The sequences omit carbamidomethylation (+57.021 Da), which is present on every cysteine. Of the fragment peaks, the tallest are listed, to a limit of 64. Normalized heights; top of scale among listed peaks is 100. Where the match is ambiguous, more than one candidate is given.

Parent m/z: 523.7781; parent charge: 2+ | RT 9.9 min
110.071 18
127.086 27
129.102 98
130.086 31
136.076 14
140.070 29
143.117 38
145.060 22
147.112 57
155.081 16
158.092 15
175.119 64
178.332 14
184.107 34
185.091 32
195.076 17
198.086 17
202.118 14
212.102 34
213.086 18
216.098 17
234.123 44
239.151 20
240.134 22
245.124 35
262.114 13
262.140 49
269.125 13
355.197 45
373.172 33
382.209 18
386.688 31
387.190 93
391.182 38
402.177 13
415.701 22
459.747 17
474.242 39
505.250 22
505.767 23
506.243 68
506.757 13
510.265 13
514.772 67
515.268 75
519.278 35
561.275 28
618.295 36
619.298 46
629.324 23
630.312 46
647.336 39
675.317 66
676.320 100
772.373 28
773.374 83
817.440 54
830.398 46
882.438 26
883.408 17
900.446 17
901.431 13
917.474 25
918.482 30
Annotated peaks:
129.102  y1-H2O
130.086  y1-NH3
147.112  y1
202.118  a2
212.102  b2-H2O
213.086  b2-NH3
262.140  y2
269.125  b3-H2O
373.172  y3-H2O
382.209  b4-H2O
391.182  y3
459.747  y8++
510.265  b5-H2O
514.772  p-H2O++
515.268  p-NH3++
519.278  y4
629.324  y5-H2O
630.312  y5-NH3
647.336  y5
817.440  y7
882.438  b8-H2O
883.408  b8-NH3
900.446  b8
918.482  y8
Ranking:
1. QTGIQKEDK 99%
Modified residues: none; Calculated mass: 1045.5404 Da; Error: +1.2 ppm; Bond coverage: 7 of 8; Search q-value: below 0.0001; Protein match: Paired amphipathic helix protein Sin3a (SIN3A, Q96ST3); Residues: 801-809; Observed mass: 1045.542 Da
Likely interfering peptide: SGAGPGGSGGGGAR, charge 2, m/z 522.75; its peaks: b2 145.060, y1 175.119, b3 216.098, y6 474.242, y7 561.275, y8 618.295, y9 675.317, y10 772.373

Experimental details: The sample was taken from Homo sapiens. The sample: strain: HEK293T; material: cells; genotype: overexpression of Flag-tagged Amuc_2172; treatment: bait: Flag-Amuc_2172; extract: anti-Flag immunoprecipitation. Cleavage enzyme: trypsin. Spectra were acquired by HCD fragmentation; the instrument was Orbitrap Fusion Lumos.